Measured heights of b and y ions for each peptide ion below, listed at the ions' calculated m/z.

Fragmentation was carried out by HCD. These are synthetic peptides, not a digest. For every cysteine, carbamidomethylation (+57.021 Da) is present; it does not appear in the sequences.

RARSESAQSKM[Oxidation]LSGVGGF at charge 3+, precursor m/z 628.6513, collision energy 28
166.086 100 y1
223.108 46 y2
280.129 54 y3
300.664 15 b5^2
344.180 5 b6^2
379.198 15 y4
379.699 8 b7^2
436.219 18 y5
443.728 28 b8^2
487.244 26 b9^2
523.251 18 y6
551.292 54 b10^2
624.809 46 b11^2
636.335 10 y7
681.351 44 b12^2
724.867 46 b13^2
753.378 54 b14^2
758.390 3 b7
783.371 3 y8
802.912 77 b15^2
831.423 41 b16^2
859.934 38 b17^2

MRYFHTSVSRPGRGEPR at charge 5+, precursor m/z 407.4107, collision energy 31
175.119 24 y1
256.809 3 y7^3
272.172 50 y2
288.149 11 b2
336.183 1 y6^2
368.173 10 b5^2
370.876 5 y10^3
384.709 26 y7^2
399.886 37 y11^3
418.697 4 b6^2
422.545 2 b10^3
433.569 100 y12^3
451.212 13 b3
458.236 3 y4
479.255 7 y13^3
506.276 2 y9^2
528.278 1 y14^3
555.810 1 y10^2
598.281 25 b4
649.850 2 y12^2
735.340 2 b5

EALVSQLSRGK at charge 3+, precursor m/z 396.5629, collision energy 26
147.113 3 y1
201.087 3 b2
204.134 1 y2
224.137 2 y4^2
280.679 4 y5^2
314.171 1 b3
344.709 7 y6^2
360.235 1 y3
388.225 100 y7^2
437.759 46 y8^2
447.267 19 y4
494.301 15 y9^2
529.819 3 y10^2
560.352 39 y5
688.410 8 y6
775.442 14 y7
874.510 1 y8

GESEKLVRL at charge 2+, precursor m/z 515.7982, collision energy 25
187.071 18 b2
274.103 7 b3
288.203 11 y2
314.729 4 y5^2
379.250 4 y6^2
387.271 15 y3
403.146 6 b4
422.766 100 y7^2
450.251 31 b8^2
487.287 8 y8^2
500.355 28 y4
531.241 3 b5
628.450 18 y5
644.325 4 b6
743.393 4 b7
757.493 6 y6
844.525 13 y7

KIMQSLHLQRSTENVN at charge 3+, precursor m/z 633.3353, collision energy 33
133.061 100 y1
232.129 12 y2
242.186 7 b2
251.146 4 b4^2
419.734 9 b7^2
476.276 2 b8^2
501.285 2 b4
599.302 3 y10^2
618.356 6 b10^2
661.872 2 b11^2
699.360 5 y12^2
701.401 9 b6
712.396 4 b12^2
763.390 9 y13^2
776.917 21 b13^2
828.910 7 y14^2
833.938 87 b14^2
838.460 6 b7
883.473 10 b15^2
885.452 3 y15^2
947.454 5 y8
951.544 2 b8
1060.538 6 y9
1197.597 3 y10

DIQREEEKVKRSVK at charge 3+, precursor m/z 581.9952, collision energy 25
147.113 47 y1
229.118 13 b2
358.742 20 y6^2
422.790 53 y7^2
487.311 100 y8^2
551.833 27 y9^2
564.288 40 b9^2
617.409 40 y5
716.478 40 y6
749.902 20 b12^2
771.363 53 b6
799.436 47 b13^2
900.406 47 b7
1028.501 13 b8

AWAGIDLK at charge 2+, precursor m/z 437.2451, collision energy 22
147.113 1 y1
258.124 45 b2
260.197 9 y2
329.161 5 b3
375.224 2 y3
401.727 8 y7^2
488.308 1 y4
545.329 21 y5
616.366 100 y6
802.446 2 y7

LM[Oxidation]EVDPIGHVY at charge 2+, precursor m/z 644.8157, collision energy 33
182.081 7 y1
261.127 77 b2
281.150 8 y2
343.187 4 y6^2
390.169 56 b3
418.208 27 y3
475.230 44 y4
489.238 10 b4
504.745 14 b9^2
554.279 2 b10^2
604.265 10 b5
685.367 100 y6
701.317 2 b6
800.394 47 y7
814.401 2 b7
871.423 11 b8
899.462 25 y8
1008.482 3 b9
1028.505 50 y9
1175.540 6 y10

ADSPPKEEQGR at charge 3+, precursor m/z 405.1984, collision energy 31
175.119 6 y1
187.071 41 b2
232.140 11 y2
274.103 4 b3
360.199 18 y3
373.693 16 y6^2
422.220 99 y7^2
470.746 94 y8^2
489.242 17 y4
514.262 14 y9^2
571.775 2 y10^2
618.284 54 y5
746.379 37 y6
843.432 100 y7
940.485 2 y8

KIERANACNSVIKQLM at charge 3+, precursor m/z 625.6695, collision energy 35
150.058 100 y1
242.186 48 b2
263.142 36 y2
391.201 16 y3
392.227 24 b7^2
472.243 16 b8^2
519.296 32 y4
529.264 40 b9^2
572.780 64 b10^2
582.299 12 y10^2
622.314 64 b11^2
632.380 28 y5
678.856 20 b12^2
712.410 16 b6
742.904 36 b13^2
783.447 20 b7
943.478 12 b8
1057.521 12 b9
1144.553 12 b10
1243.621 16 b11
1356.705 12 b12

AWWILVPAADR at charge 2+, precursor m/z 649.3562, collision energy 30
175.119 11 y1
258.124 44 b2
432.220 2 y4
444.203 46 b3
529.273 94 y5
557.287 20 b4
628.341 60 y6
670.371 8 b5
741.425 100 y7
769.440 3 b6
854.509 53 y8
1040.589 38 y9